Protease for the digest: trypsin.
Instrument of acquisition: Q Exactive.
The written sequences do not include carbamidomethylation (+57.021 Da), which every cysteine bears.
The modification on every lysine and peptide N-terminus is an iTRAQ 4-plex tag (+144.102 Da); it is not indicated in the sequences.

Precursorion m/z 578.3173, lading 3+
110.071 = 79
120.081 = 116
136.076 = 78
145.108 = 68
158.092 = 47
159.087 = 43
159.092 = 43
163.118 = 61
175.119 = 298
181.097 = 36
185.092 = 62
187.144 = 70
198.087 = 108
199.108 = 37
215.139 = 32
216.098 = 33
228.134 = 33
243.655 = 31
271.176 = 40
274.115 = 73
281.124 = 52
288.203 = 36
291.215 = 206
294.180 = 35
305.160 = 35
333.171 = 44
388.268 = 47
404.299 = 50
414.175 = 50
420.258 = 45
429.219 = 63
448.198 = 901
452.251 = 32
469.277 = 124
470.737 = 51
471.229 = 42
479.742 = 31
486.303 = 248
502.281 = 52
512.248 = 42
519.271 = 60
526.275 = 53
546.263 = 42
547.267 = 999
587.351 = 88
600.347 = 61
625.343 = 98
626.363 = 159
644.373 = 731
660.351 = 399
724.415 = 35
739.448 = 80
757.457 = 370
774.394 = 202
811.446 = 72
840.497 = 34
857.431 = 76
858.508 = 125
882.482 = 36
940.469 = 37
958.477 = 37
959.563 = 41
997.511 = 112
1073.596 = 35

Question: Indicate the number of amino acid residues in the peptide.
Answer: The peptide is 15 residues long.

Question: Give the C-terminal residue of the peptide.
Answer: Arginine, written R.

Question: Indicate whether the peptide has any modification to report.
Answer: No, nothing to report.

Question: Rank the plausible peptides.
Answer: GMDVINTTLGTPTIR
Estimated confidence: 99%

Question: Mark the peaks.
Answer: {"intact tag": 145.108, "y1-NH3": 158.092, "y1": 175.119, "internal TP-H2O": 181.097, "internal TL-CO": 187.144, "internal NT-H2O": 198.087, "internal TP": 199.108, "internal TL": 215.139, "internal NT": 216.098, "internal IN": 228.134, "y4++": 243.655, "y2-NH3": 271.176, "y2": 288.203, "y5++": 294.180, "b2": 333.171, "b3": 448.198, "y4-NH3": 469.277, "y4": 486.303, "a4": 519.271, "b4": 547.267, "y5": 587.351, "y6-H2O": 626.363, "y6": 644.373, "b5": 660.351, "y7-H2O": 739.448, "y7": 757.457, "b6": 774.394, "y8-H2O": 840.497, "b7-H2O": 857.431, "y8": 858.508, "b8-H2O": 958.477, "y10": 1073.596}

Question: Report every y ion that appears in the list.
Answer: y1, y2, y4, y5, y6, y7, y8 and y10.